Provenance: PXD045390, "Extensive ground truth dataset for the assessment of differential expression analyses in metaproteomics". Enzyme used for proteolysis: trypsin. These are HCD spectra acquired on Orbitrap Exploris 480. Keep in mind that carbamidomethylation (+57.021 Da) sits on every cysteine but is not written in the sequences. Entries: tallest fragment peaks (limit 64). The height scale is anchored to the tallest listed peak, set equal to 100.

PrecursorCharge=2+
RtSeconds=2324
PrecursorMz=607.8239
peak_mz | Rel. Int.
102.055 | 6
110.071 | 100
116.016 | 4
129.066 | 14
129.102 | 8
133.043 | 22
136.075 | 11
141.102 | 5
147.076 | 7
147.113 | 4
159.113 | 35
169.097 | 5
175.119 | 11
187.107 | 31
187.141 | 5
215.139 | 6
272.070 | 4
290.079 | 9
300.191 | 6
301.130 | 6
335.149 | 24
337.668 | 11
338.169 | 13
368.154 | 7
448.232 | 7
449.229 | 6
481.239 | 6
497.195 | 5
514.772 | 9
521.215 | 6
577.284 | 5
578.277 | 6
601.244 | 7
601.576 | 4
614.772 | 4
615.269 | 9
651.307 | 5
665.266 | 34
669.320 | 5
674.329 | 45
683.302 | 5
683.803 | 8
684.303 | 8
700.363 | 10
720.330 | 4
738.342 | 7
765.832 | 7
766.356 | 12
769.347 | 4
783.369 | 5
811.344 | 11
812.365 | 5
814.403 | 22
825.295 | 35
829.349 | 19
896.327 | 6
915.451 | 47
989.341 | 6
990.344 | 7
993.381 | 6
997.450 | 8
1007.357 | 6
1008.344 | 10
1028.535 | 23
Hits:
* SVITNSETHVK [99%]
PTMs: none; Precursor mass error: +2.5 ppm; Neutral mass: 1213.633 Da
Matched peaks: y1 = 147.113, y6 = 700.363, y7 = 814.403, y8 = 915.451, y9 = 1028.535, y9²⁺ = 514.772, b2 = 187.107, b3 = 300.191, y1-H2O = 129.102, y8-H2O²⁺ = 449.229, b2-H2O = 169.097, a2 = 159.113, ETH internal = 368.154, immonium E = 102.055, immonium H = 110.071